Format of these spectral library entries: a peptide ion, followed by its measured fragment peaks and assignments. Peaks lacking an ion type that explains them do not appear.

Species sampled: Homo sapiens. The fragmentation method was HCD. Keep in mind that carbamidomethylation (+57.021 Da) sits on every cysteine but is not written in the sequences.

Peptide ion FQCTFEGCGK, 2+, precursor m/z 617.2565
101.071	47	Imm-Q
120.081	999	Imm-F
129.102	159	y1-H2O
133.043	36	Imm-C(cam)
147.113	51	y1
204.134	42	y2
259.108	208	b2-NH3
276.134	363	b2
421.185	249	y4
534.712	54	y9-H2O++
550.231	150	y5
697.294	129	y6
798.345	243	y7
941.344	42	y8-NH3
958.373	546	y8
Confidence in the match: 99%

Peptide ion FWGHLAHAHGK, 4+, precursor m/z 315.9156
110.072	287	Imm-H
120.081	999	Imm-F
129.102	79	y1-H2O
130.086	24	y1-NH3
147.113	27	y1
159.092	272	Imm-W
204.135	90	y2
206.619	32	y4++
275.148	52	y5++
290.827	30	y8+++
308.172	59	int GHL
309.835	53	y9+++
310.667	42	y6++
323.182	27	y3-H2O
341.193	94	y3
412.231	86	y4
435.740	29	y8++
464.248	67	y9++
549.285	49	y5
620.327	77	y6
733.413	52	y7
Confidence in the match: 99%

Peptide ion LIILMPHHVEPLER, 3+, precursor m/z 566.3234
175.119	55	y1
199.180	999	a2
207.124	59	int PH-CO
227.175	687	b2
235.120	236	int PH
340.259	142	b3
358.215	45	int ILM
440.238	225	y7++
508.767	365	y8++
514.296	180	y4
548.285	66	y9-H2O++
557.294	766	y9++
622.810	172	y10++
643.336	131	y5
670.350	40	y11-H2O++
679.358	167	y11++
735.897	441	y12++
742.408	309	y6
879.466	377	y7
1016.534	50	y8
1113.578	261	y9
Confidence in the match: 99%

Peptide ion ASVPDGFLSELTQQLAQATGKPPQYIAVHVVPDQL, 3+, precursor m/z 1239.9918
260.160	117	y2
270.108	187	int PDG
336.201	95	int VHV
341.145	269	int PDQ
389.181	254	int PQY
417.176	268	int PDGF
472.240	999	y4
502.268	120	int PQYI
530.261	237	int PDGFL
571.309	290	y5
617.291	83	int PDGFLS
656.301	101	b7-H2O
788.430	185	y14++
807.436	226	y7
977.543	107	y9
1066.581	158	y20++
1123.125	97	y21++
1301.712	149	y24++
1302.205	314	y24++ M+1
1466.292	196	y27++
1466.784	668	y27++ M+1
1478.802	81	y13
1522.828	122	y28++
1523.327	417	y28++ M+1
1575.852	902	y14
1730.911	115	y32++
1760.973	84	y16
1862.011	101	y17
1933.053	80	y18
1934.068	109	y18 M+1
Confidence in the match: 99%